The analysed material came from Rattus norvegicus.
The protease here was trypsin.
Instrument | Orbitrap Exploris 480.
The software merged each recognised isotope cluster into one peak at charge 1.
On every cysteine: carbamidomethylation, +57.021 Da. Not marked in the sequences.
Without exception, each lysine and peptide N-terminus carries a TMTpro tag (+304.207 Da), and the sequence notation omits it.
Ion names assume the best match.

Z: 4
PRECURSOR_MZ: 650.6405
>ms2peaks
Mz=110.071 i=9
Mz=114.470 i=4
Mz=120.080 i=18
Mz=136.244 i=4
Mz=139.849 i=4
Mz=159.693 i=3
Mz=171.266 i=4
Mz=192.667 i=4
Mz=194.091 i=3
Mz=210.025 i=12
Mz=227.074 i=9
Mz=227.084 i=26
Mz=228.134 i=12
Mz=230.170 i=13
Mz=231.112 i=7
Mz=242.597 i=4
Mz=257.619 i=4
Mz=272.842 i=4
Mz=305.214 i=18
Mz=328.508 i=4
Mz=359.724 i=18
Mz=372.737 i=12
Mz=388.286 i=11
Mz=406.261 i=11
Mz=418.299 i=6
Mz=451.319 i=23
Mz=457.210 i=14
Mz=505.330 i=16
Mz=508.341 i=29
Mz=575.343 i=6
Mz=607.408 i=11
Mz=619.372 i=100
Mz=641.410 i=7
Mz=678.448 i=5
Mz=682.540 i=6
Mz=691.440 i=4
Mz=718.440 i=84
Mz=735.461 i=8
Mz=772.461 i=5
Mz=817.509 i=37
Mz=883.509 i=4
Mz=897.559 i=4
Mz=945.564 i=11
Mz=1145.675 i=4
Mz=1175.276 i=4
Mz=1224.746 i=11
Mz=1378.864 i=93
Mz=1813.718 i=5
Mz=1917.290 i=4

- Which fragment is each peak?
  {"y1": 451.319, "y2": 508.341, "y3": 607.408, "y4": 678.448, "y5": 735.461, "y7 2+": 641.410, "y8": 1378.864, "b1": 406.261, "b2": 505.330, "b3": 619.372, "b4": 718.440, "b5": 817.509, "b6": 945.564, "y5-NH3 2+": 359.724, "y11-NH3 2+": 883.509, "internal VQ": 228.134, "internal PNKGA": 772.461, "immonium F": 120.080, "whole tag": 305.214}

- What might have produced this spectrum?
  1. TVNVVQFEPNKGAVGK (secure, 99%)

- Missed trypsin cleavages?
  Missed sites: 1, after K11.

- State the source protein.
  Glycine--tRNA ligase (Gars1, Q5I0G4), residues 480 to 495.

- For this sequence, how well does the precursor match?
  The computed m/z is 650.6402; the error is therefore +0.5 ppm.